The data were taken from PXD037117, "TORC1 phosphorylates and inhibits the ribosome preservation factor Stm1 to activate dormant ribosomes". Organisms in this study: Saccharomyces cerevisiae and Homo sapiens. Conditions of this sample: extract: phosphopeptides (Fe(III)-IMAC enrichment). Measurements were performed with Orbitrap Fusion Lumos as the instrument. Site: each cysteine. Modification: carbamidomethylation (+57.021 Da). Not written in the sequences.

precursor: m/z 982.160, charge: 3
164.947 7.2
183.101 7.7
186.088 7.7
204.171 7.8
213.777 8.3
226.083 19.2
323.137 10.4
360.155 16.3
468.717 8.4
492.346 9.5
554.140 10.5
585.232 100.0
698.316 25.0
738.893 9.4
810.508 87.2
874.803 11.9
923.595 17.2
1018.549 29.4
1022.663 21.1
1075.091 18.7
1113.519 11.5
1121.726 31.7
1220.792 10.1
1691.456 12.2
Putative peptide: unassigned